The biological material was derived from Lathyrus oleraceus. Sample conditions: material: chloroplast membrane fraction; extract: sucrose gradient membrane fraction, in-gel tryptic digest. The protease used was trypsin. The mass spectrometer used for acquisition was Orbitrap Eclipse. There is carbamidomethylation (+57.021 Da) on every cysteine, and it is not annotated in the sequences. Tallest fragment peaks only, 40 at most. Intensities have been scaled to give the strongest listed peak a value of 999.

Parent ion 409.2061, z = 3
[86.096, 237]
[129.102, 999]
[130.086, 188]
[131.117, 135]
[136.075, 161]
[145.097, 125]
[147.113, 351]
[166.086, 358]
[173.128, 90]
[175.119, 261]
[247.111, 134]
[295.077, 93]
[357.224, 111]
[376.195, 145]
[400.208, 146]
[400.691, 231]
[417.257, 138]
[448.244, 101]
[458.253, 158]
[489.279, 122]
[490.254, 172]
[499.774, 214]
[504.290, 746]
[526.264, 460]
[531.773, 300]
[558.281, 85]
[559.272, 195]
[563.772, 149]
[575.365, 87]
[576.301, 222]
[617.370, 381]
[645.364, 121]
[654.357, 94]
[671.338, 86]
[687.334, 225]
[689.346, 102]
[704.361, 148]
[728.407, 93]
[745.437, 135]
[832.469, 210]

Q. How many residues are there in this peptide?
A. 10 residues in total.

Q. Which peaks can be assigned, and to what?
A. immonium L/I (86.096); y1-H2O (129.102); y1-NH3 (130.086); y1 (147.113); b2 (247.111); y3 (417.257); y8-CH4SO^2+ (458.253); y8^2+ (490.254); y4 (504.290); y9-CH4SO^2+ (531.773); y9^2+ (563.772); y5 (617.370); y6-NH3 (728.407); y6 (745.437); y7 (832.469)

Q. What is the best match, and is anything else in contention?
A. VM(ox)M(ox)SQLSNRK (confidence 0.99)

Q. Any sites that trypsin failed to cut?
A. 1 left uncut: after R9.

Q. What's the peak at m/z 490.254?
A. The peak at m/z 490.254 belongs to y8^2+, i.e. the last 8 residues (MSQLSNRK), charge 2+.